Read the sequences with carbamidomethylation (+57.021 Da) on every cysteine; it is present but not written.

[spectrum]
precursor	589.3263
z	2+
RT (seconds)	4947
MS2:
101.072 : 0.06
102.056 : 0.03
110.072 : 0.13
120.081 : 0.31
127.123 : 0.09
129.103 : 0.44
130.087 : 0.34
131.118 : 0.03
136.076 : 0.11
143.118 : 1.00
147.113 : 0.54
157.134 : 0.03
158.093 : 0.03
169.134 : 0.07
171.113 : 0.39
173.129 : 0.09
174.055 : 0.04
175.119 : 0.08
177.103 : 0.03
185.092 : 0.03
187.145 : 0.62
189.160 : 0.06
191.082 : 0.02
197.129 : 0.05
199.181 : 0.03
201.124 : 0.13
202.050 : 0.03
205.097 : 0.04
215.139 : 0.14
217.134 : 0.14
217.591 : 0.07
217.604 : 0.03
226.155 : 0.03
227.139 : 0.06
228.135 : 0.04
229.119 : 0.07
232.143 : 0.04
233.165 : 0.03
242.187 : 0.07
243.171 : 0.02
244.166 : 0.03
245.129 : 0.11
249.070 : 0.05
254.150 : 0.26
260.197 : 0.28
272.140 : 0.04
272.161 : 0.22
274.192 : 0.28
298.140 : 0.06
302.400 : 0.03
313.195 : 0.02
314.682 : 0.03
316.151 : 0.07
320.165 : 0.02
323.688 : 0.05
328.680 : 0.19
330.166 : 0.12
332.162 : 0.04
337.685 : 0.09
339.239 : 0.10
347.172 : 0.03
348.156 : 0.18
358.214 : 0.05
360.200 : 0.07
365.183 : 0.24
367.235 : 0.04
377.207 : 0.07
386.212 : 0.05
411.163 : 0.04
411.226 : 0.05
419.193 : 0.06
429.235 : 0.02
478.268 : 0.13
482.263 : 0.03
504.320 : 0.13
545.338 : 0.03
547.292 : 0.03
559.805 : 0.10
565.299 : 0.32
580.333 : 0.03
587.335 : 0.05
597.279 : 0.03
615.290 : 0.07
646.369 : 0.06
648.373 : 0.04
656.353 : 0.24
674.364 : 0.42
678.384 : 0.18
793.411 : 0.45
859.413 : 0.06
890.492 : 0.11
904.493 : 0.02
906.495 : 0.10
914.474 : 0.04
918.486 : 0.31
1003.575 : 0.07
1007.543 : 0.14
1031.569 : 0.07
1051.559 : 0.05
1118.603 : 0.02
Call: GITIDISLW[+31.9898]K
Assignment confidence: 0.90
Modified residues: dioxidation on W9
Elemental formula: C54H88N12O17
Calculated monoisotopic mass: 1176.6390 Da
Error: -0.8 ppm
Matched intensity: 45%
Precursor neutral mass: 1176.638 Da
Stretches of unproven order: G1-I2
Identified fragments: 143.118 a2; 147.113 y1; 793.411 y6; 129.103 y1-H2O; 171.113 b2; 130.087 y1-NH3; 565.299 y4; 254.150 b3-H2O; 365.183 y2; 272.161 b3; 348.156 y2-NH3; 678.384 y5; 1007.543 y8; 478.268 y3; 330.166 int. TID; 906.495 y7; 316.151 int. DIS; 298.140 int. DIS-H2O; 419.193 int. SLW[+31.9898]; 367.235 b4-H2O; 347.172 y2-H2O; 547.292 y4-H2O; 244.166 a3; 482.263 b5-H2O; 429.235 int. IDIS

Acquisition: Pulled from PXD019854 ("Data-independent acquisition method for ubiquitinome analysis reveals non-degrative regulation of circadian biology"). Species of origin: Homo sapiens. Sample details: strain: U2OS; material: cells; treatment: MG132 (proteasome inhibitor); dose: 10 µM; time: 4 h; medium: DMEM with 10% fetal bovine serum; extract: diGly (K-ε-GG) antibody enrichment; fraction: pool P1. Proteolysis was carried out with trypsin. Peptides were fragmented with HCD and the spectra were recorded on Q Exactive.